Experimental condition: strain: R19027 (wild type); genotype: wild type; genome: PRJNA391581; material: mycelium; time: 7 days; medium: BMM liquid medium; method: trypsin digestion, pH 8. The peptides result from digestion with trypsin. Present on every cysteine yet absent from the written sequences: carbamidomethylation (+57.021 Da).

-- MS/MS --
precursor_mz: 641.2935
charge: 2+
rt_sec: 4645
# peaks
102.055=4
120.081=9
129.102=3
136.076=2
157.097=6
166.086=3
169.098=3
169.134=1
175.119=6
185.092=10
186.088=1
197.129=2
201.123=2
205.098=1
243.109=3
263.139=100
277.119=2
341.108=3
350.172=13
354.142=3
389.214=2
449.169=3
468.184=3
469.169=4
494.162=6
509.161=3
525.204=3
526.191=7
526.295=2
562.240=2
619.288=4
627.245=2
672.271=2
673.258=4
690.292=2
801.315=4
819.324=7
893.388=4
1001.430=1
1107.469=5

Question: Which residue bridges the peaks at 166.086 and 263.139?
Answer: The gap equals 97.053 and corresponds to proline (P), which has a residue mass of 97.053.

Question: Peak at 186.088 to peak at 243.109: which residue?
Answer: The gap amounts to 57.021; the matching residue is glycine (G) at residue mass 57.021.

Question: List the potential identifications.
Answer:
* QGGQDGFEISPF - 0.99

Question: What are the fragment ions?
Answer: [(102.055, "immonium E"), (120.081, "immonium F"), (157.097, "internal-SP-CO"), (166.086, "y(1)"), (185.092, "internal-SP"), (186.088, "b(2)"), (201.123, "internal-IS"), (205.098, "internal-GF"), (243.109, "b(3)"), (263.139, "y(2)"), (277.119, "internal-FE"), (350.172, "y(3)"), (354.142, "b(4)-NH3"), (449.169, "internal-DGFE"), (468.184, "b(5)-H2O"), (469.169, "b(5)-NH3"), (525.204, "b(6)-H2O"), (526.191, "b(6)-NH3"), (672.271, "b(7)-H2O"), (673.258, "b(7)-NH3"), (801.315, "b(8)-H2O"), (819.324, "b(8)"), (1001.430, "b(10)-H2O")]

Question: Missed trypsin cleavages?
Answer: Missed cleavages: none.

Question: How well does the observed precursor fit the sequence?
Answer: The m/z should be 641.2909 in theory, so the error is +4.0 ppm.